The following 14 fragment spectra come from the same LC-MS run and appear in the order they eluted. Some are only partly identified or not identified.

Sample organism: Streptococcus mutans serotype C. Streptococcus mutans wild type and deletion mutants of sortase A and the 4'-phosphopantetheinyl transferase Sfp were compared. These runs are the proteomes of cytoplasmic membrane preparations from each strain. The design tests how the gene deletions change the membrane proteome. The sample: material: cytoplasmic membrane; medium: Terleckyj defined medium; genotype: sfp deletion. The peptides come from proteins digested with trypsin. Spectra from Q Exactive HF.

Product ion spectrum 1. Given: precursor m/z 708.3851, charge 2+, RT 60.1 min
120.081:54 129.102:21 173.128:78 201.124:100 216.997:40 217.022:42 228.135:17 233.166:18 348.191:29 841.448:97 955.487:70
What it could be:
* TVFINPGSISQPR | fairly high
Calculated monoisotopic mass: 1414.7569 Da | Backbone bonds with an ion: 4 of 12 | Observed mass: 1414.756 Da | Residues the ladder does not order: T1-V2, P6-R13
Fragment matches: b2 at 201.124; y8 at 841.448; a2 at 173.128; y9 at 955.487; F immonium at 120.081; b3 at 348.191; internal-IN at 228.135

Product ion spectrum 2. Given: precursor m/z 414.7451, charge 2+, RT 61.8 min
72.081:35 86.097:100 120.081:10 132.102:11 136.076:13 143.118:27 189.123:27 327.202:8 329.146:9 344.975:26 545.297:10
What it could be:
* VVQAEIGI | fairly high
Calculated monoisotopic mass: 827.4753 Da | Backbone bonds with an ion: 3 of 7 | Observed mass: 827.476 Da | Residues the ladder does not order: V1-Q3, A4-I6
Fragment matches: L/I immonium at 86.097; V immonium at 72.081; y2 at 189.123; y1 at 132.102; internal-QAE at 329.146; b3 at 327.202

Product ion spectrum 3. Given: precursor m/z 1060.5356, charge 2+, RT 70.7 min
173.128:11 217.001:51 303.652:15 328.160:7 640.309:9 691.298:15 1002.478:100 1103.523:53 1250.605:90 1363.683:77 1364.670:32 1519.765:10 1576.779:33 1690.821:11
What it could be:
* TITGANGGVVFTPTISNDEAR | low
Observed mass: 2119.057 Da
Fragment matches: y9 at 1002.478; y11 at 1250.605; y10 at 1103.523; y6 at 691.298; internal-NGGV at 328.160

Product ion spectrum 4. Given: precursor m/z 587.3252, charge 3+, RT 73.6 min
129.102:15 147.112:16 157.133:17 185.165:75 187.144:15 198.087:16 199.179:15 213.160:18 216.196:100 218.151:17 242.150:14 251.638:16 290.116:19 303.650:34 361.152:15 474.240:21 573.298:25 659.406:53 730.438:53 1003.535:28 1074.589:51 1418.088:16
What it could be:
* IVAAM[+15.9949]ALAGSEASLQLAK | fairly high
Calculated monoisotopic mass: 1758.9550 Da | Backbone bonds with an ion: 8 of 17 | Observed mass: 1758.954 Da | Residues the ladder does not order: I1-V2, A3-A6, G9-E11, S13-L16
Fragment matches: a2 at 185.165; y7 at 730.438; y6 at 659.406; y11 at 1074.589; y10 at 1003.535; b6 at 573.298; internal-AAM[+15.9949] at 290.116; b2 at 213.160; y2 at 218.151; y1 at 147.112; internal-AAM[+15.9949]A at 361.152; y1-18 at 129.102; internal-LQ at 242.150

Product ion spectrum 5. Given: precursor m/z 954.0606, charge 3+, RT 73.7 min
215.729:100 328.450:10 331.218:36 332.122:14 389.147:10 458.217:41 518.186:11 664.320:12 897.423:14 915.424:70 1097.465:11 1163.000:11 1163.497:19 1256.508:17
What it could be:
* EGYGEMSC[+57.0215]ISC[+57.0215]C[+57.0215]VSPLDPENEDRR | low
Observed mass: 2859.160 Da
Fragment matches: y7 at 915.424; y7^2+ at 458.217; y2 at 331.218; y19^2+ 13C at 1163.497; b3-18 at 332.122; y7-18 at 897.423; y11^2+ at 664.320; b5-18 at 518.186; y19^2+ at 1163.000; y18^2+ at 1097.465; b4-18 at 389.147

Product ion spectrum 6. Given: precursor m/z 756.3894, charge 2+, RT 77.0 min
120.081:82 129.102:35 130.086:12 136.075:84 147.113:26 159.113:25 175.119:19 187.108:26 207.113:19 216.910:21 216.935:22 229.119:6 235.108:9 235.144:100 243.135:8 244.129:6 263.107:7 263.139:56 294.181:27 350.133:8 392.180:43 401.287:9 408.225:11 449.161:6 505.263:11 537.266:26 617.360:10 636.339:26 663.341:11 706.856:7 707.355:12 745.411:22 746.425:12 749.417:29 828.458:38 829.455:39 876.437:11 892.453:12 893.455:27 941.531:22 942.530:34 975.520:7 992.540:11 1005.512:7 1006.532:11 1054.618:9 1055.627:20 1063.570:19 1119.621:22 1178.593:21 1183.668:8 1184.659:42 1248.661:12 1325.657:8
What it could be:
* VSFDADKLVENFK | high
Calculated monoisotopic mass: 1510.7668 Da | Backbone bonds with an ion: 11 of 12 | Observed mass: 1510.764 Da | Residues the ladder does not order: D6-K7
Fragment matches: F immonium at 120.081; y1-18 at 129.102; y6 at 749.417; y2 at 294.181; b2 at 187.108; y1 at 147.113; y4 at 537.266; y5 at 636.339; a2 at 159.113; y10 at 1178.593; y9 at 1063.570; y1-17 at 130.086; y12^2+ 13C at 707.355; y11^2+ at 663.341; y8 at 992.540; y3 at 408.225; b8 at 876.437; internal-SFD at 350.133; y11 at 1325.657; y12^2+ at 706.856; b9 at 975.520
Further peaks fit a co-eluting peptide: YVELIM[+15.9949]QTDIIR, 2+, precursor 755.40. Ions: y1 at 175.119; b2 at 263.139; b3 at 392.180; y3 at 401.287; b4 at 505.263; y5 at 617.360; y7 at 892.453

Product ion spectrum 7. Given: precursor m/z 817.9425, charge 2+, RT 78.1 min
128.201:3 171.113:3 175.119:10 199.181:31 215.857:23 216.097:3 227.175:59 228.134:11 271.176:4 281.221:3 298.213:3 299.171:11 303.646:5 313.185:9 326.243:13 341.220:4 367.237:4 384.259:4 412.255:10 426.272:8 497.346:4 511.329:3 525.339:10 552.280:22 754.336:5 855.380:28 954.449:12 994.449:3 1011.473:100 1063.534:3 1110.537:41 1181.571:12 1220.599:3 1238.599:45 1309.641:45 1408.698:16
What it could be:
* LLVAGAVGVTSDTFER | high
Calculated monoisotopic mass: 1633.8675 Da | Backbone bonds with an ion: 11 of 15 | Observed mass: 1633.870 Da | Residues the ladder does not order: S11-D12, T13-E15
Fragment matches: y9 at 1011.473; b2 at 227.175; y12 at 1238.599; y13 at 1309.641; y10 at 1110.537; a2 at 199.181; y7 at 855.380; y4 at 552.280; y14 at 1408.698; b3 at 326.243; y11 at 1181.571; y8 at 954.449; internal-VAG at 228.134; internal-VAGA at 299.171; b6 at 525.339; y1 at 175.119; y6 at 754.336; internal-LVAG at 341.220; a6 at 497.346; y9-17 at 994.449; internal-VA at 171.113; y12-18 at 1220.599

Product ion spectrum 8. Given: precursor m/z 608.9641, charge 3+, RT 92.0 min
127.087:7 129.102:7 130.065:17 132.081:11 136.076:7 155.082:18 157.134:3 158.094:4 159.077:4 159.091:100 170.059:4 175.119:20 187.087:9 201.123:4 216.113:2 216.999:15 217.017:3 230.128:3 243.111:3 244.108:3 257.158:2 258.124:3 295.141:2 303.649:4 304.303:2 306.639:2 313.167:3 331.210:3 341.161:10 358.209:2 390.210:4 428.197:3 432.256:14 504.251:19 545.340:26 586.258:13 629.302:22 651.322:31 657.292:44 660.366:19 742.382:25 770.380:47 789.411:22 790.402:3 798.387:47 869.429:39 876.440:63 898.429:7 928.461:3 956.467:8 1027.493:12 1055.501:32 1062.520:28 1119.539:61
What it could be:
* ARDENAIWAFFNQSR | high
Calculated monoisotopic mass: 1823.8703 Da | Backbone bonds with an ion: 9 of 14 | Observed mass: 1823.870 Da | Residues the ladder does not order: A1-N5, Q13-S14
Fragment matches: W immonium at 159.091; y6 at 798.387; b7 at 770.380; b6 at 657.292; y7 at 869.429; y8 at 1055.501; y5 at 651.322; a7 at 742.382; a6 at 629.302; y1 at 175.119; y4 at 504.251; b5 at 586.258; b9 at 1027.493; b8 at 956.467; y1-17 at 158.094; y3 at 390.210; internal-WA-28 at 230.128; a8 at 928.461; internal-WA at 258.124; internal-NQ at 243.111

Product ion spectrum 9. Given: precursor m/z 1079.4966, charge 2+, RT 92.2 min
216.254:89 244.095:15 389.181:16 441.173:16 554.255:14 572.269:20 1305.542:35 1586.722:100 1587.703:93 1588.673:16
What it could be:
* DGATNIPAIFAAGDC[+57.0215]TDSAYK | low
Observed mass: 2156.979 Da
Fragment matches: y15 at 1586.722; y12 at 1305.542; b6 at 572.269; b5-18 at 441.173; b3 at 244.095; b6-18 at 554.255

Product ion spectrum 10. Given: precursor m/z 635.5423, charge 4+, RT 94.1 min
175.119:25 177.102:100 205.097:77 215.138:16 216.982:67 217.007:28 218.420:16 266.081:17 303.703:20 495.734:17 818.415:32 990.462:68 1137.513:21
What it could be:
* GFAPIDYHEVDSAFGDWDDVKR | low
Observed mass: 2538.140 Da
Fragment matches: a2 at 177.102; b2 at 205.097; y8 at 990.462; y6 at 818.415; y1 at 175.119; y8^2+ at 495.734

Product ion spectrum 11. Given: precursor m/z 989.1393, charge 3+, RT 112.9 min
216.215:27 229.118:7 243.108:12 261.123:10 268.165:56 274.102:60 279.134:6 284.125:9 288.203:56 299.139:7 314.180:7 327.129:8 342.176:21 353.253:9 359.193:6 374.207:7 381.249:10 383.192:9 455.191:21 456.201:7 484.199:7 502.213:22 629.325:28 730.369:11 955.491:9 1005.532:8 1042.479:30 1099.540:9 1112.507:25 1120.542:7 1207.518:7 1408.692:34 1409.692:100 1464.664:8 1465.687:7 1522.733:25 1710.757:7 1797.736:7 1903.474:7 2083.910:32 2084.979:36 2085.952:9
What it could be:
* TGDLDPAVIPYLMDNTEDFKTPEDIR | fairly high
Calculated monoisotopic mass: 2964.4063 Da | Backbone bonds with an ion: 8 of 25 | Observed mass: 2964.396 Da | Residues the ladder does not order: T1-D3, L4-D5, P6-I9, P10-L12, M13-D18, F19-K20, P22-D24, I25-R26
Fragment matches: b3 at 274.102; y2 at 288.203; internal-PAV at 268.165; y17^2+ at 1042.479; y5 at 629.325; b5 at 502.213; y6 at 730.369; internal-PAVI at 381.249; internal-DPA at 284.125; internal-DPAV at 383.192; y8 at 1005.532; internal-IPY at 374.207; y14 at 1710.757; b5-18 at 484.199

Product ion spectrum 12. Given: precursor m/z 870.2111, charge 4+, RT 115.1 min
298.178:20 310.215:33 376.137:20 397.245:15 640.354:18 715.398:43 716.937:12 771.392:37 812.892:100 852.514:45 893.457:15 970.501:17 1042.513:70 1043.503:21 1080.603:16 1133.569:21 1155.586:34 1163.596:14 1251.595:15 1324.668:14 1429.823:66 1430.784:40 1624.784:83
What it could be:
* TAKPVILEPMM[+15.9949]LVTITVPEENLGDVMGHVTAR | low
* TAKPVILEPM[+15.9949]MLVTITVPEENLGDVMGHVTAR | very low
Localization is not certain.
Observed mass: 3476.815 Da
Fragment matches, assuming the first: y15^2+ at 812.892; y15 at 1624.784; y10 at 1042.513; b8 at 852.514; y7 at 771.392; y11 at 1155.586; internal-PVI at 310.215; internal-TVP at 298.178; internal-PMM[+15.9949] at 376.137; y6 at 640.354; b10 at 1080.603

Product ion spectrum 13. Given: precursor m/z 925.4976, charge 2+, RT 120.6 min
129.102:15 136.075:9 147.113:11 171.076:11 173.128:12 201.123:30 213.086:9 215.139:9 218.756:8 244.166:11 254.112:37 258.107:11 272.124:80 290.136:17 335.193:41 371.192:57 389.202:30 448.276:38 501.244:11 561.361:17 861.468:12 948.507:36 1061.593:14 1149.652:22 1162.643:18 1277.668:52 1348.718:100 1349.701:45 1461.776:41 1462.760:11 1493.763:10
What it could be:
* TSTVIADTISNWLISTK | high
Calculated monoisotopic mass: 1848.9833 Da | Backbone bonds with an ion: 12 of 16 | Observed mass: 1848.981 Da | Residues the ladder does not order: T1-T3, N11-W12, S15-T16
Fragment matches: y12 at 1348.718; b3-18 at 272.124; b4-18 at 371.192; y11 at 1277.668; y3 at 335.193; y13 at 1461.776; y4 at 448.276; y8 at 948.507; b4 at 389.202; internal-TV at 201.123; y10 at 1162.643; b3 at 290.136; y5 at 561.361; y1-18 at 129.102; y9 at 1061.593; internal-TV-28 at 173.128; y7 at 861.468; b2-18 at 171.076; internal-ISNW at 501.244; y1 at 147.113; internal-TI at 215.139

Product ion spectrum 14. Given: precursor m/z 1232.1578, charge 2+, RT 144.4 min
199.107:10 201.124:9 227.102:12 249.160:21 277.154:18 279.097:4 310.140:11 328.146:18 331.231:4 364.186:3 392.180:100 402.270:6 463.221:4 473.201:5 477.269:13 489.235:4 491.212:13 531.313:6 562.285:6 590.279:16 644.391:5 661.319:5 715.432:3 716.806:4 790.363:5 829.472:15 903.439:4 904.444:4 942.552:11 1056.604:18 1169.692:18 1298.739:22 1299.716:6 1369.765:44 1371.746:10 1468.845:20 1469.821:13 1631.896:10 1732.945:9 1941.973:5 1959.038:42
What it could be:
* LYDIPETYVAELNLNALEAALK | high
Calculated monoisotopic mass: 2462.2945 Da | Backbone bonds with an ion: 17 of 21 | Observed mass: 2462.301 Da | Residues the ladder does not order: L1-Y2, P5-E6, A20-K22
Fragment matches: b3 at 392.180; y13 at 1369.765; y18 at 1959.038; y12 at 1298.739; a2 at 249.160; y14 at 1468.845; y10 at 1056.604; y11 at 1169.692; b2 at 277.154; internal-PETYV at 590.279; y8 at 829.472; internal-PETY at 491.212; internal-PE at 227.102; y9 at 942.552; y15 at 1631.896; internal-PE-28 at 199.107; y16 at 1732.945; y5 at 531.313; y4 at 402.270; internal-PETYVA at 661.319; y6 at 644.391; internal-YD at 279.097; internal-YVAE at 463.221; internal-YDIP at 489.235; y3 at 331.231; y7 at 715.432; a3 at 364.186